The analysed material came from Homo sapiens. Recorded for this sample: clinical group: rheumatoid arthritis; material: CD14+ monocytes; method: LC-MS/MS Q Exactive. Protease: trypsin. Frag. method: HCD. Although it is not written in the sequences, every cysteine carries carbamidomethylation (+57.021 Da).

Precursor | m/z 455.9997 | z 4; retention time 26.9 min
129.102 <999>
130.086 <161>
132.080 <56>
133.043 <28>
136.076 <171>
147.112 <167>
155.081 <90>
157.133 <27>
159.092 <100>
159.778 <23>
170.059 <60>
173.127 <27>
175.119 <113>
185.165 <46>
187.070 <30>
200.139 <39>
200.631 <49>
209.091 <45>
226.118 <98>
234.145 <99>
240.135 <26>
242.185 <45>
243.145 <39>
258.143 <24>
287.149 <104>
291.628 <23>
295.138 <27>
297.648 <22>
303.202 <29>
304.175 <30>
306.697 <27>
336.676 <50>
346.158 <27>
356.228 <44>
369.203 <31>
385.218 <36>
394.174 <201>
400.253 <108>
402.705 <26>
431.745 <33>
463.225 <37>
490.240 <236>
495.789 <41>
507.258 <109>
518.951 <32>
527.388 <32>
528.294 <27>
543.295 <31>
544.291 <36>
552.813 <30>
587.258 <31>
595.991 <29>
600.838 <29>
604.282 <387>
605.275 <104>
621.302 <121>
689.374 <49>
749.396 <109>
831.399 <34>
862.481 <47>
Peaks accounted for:
y1-H2O: 129.102
b5: 604.282
b4: 490.240
y3: 394.174
y1: 147.112
y1-NH3: 130.086
y5: 621.302
y4: 507.258
y6: 749.396
b2-NH3: 287.149
y2: 234.145
y7: 862.481
internal KL: 242.185
internal LNK: 356.228
y8++: 495.789
internal NK: 243.145
b7: 831.399
y7++: 431.745
b5-NH3: 587.258
internal AD: 187.070
b2: 304.175
y9++: 552.813
b10++: 600.838
immonium C(cam): 133.043
Match: FRADNLNKLKNLCSK (confident, 99%)
Modifications: only the fixed ones; Chemical formula: C78H133N25O23S; Error: -1.6 ppm; Matched intensity: 64%; Cleavages seen: 12 of 14; Protein's organism: Homo sapiens; Neutral mass: 1819.970 Da; Stretches of unproven order: F1-R2, A3-D4